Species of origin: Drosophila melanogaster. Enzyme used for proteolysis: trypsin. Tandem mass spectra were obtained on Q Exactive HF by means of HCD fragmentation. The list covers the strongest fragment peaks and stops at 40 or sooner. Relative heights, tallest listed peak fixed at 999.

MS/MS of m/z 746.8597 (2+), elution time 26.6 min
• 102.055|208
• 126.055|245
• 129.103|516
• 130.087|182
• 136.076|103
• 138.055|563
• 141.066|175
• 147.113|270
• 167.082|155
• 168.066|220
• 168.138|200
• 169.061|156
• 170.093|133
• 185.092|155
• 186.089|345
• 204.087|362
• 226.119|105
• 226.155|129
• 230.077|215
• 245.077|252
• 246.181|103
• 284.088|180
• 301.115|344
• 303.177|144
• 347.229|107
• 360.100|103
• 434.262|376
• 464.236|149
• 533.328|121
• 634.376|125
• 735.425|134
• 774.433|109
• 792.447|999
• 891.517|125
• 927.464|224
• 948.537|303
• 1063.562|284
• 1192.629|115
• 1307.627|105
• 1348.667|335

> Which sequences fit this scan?
- ANDEDGVGTTVSTVK [0.99]

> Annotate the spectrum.
imm. E at 102.055; y1-H2O at 129.103; y1-NH3 at 130.087; y1 at 147.113; b2-NH3 at 169.061; b2 at 186.089; internal ND at 230.077; internal DE at 245.077; y2 at 246.181; b3-NH3 at 284.088; b3 at 301.115; y3 at 347.229; y4 at 434.262; y5 at 533.328; y6 at 634.376; y7 at 735.425; y8-H2O at 774.433; y8 at 792.447; y9 at 891.517; y10 at 948.537; y11 at 1063.562; y13 at 1307.627

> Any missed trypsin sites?
No.